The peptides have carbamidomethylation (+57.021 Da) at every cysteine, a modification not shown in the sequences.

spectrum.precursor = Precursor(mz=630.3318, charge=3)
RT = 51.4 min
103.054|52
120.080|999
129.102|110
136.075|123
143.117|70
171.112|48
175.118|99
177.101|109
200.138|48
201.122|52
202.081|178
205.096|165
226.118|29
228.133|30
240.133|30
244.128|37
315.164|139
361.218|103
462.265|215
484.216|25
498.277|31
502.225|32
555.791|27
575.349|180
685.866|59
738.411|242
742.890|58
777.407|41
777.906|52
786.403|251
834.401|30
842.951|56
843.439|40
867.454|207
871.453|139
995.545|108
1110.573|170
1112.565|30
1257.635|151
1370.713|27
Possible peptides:
1) FGISNLFDKEYLTSVR, 99%
Elemental formula: C87H133N21O26
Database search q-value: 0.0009
Residues whose order the peaks leave open: S14-V15
Assigned peaks: 120.080 [F immonium] | 136.075 [Y immonium] | 143.117 [internal-GI-CO] | 171.112 [internal-GI] | 175.118 [y1] | 177.101 [a2] | 200.138 [internal-NL-CO] | 201.122 [internal-IS] | 202.081 [internal-SN] | 205.096 [b2] | 228.133 [internal-NL] | 244.128 [internal-DK] | 315.164 [internal-ISN] | 361.218 [y3] | 462.265 [y4] | 498.277 [y8^2] | 502.225 [b5-NH3] | 555.791 [y9^2] | 575.349 [y5] | 685.866 [y11^2] | 738.411 [y6] | 742.890 [y12^2] | 786.403 [y13^2] | 842.951 [y14^2] | 867.454 [y7] | 871.453 [y15^2] | 995.545 [y8] | 1110.573 [y9] | 1257.635 [y10] | 1370.713 [y11]

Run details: Digestion: trypsin. What were the spectra measured on? Q Exactive HF-X.